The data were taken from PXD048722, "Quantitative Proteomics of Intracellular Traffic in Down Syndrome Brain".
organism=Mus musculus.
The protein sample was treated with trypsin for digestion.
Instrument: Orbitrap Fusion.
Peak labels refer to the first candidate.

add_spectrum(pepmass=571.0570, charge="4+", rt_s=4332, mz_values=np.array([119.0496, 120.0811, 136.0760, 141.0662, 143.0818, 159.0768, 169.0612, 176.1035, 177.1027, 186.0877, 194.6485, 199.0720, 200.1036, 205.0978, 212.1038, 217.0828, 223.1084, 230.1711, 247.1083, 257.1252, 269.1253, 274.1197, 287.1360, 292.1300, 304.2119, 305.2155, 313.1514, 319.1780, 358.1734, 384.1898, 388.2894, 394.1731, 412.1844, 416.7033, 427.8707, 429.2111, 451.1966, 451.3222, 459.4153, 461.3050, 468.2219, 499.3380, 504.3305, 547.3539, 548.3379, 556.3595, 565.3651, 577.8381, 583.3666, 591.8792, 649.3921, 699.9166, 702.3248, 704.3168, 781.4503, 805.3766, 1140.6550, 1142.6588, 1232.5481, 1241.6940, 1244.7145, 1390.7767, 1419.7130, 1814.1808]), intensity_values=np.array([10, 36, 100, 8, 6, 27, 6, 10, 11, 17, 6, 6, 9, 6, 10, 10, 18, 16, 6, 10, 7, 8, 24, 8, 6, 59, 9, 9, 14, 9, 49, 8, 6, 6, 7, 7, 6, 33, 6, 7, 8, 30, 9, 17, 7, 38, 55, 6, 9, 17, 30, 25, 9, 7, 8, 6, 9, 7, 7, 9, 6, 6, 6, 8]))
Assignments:
  451.3222 y1+ +K[TMTpro]
  565.3651 y2+ +N
  499.3380 y3++ +K[TMTpro]
  556.3595 y4++ +N
  591.8792 y5++ +A
  649.3921 y6++ +D
  699.9166 y7++ +T
  781.4503 y8++ +Y
  159.0768 b2+ +TG
  287.1360 b3+ +Q
  358.1734 b4+ +A
  429.2111 b5+ +A
  547.3539 y2-H2O+
  548.3379 y2-NH3+
  583.3666 y5-NH3++
  141.0662 b2-H2O+
  269.1253 b3-H2O+
  412.1844 b5-NH3+
  468.2219 b6-H2O+
  702.3248 b8-H2O+
  143.0818 internal AA
  177.1027 internal GF-CO
  186.0877 internal GQ
  199.0720 internal TD-H2O
  200.1036 internal QA
  205.0978 internal GF
  217.0828 internal TD
  257.1252 internal GQA
  274.1197 internal GFS-H2O
  292.1300 internal GFS
  120.0811 F immonium
  136.0760 Y immonium
  305.2155 cleaved tag
Peptide call: TGQAAGFSYTDANK[TMTpro]NK[TMTpro]
P(correct): 99%
Other candidates: nothing close
Modified residues: a TMTpro tag on K14 and a TMTpro tag on K16
Intensity explained: 69%
Bond coverage: 12 of 15
Order not shown by the fragments: T1-G2, G6-S8